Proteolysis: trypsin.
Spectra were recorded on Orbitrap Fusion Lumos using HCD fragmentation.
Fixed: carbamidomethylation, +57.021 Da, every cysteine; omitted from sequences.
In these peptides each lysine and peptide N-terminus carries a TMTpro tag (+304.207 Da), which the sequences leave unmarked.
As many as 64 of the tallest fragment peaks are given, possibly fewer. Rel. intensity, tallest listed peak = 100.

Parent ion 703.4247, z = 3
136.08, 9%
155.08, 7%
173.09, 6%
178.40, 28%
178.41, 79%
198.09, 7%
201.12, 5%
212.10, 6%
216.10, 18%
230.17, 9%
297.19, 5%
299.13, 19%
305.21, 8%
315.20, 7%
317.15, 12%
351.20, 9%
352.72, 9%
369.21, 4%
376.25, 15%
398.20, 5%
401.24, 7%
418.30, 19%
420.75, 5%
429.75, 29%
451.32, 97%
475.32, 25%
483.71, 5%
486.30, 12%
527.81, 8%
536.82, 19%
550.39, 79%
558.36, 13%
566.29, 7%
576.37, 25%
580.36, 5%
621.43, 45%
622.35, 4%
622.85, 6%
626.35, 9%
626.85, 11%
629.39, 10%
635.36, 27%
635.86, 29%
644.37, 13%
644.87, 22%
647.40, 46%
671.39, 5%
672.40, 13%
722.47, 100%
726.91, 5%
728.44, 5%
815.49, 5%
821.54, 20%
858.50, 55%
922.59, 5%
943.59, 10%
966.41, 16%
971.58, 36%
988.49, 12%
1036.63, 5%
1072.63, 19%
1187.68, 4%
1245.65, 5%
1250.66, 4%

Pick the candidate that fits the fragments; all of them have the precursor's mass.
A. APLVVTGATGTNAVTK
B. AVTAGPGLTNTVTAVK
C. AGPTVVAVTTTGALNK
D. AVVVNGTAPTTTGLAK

B, i.e. AVTAGPGLTNTVTAVK. The number of matched b and y ions is 3 for A, 14 for B, 2 for C and 3 for D.

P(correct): 0.99
Ion assignments: y4 at 722.47, y1 at 451.32, y2 at 550.39, b7 at 858.50, b4 at 647.40, y3 at 621.43, b8 at 971.58, b2 at 475.32, b3 at 576.37, y5 at 821.54, b9 at 1072.63, int(TNT-H2O) at 299.13, int(TN) at 216.10, b1 at 376.25, b3-H2O at 558.36, int(TNT) at 317.15, a8 at 943.59, b4-H2O at 629.39, intact tag at 305.21, int(TN-H2O) at 198.09, int(GP) at 155.08, int(GPG) at 212.10, int(TA) at 173.09, y6 at 922.59, y7 at 1036.63, int(VT) at 201.12, int(PGLT) at 369.21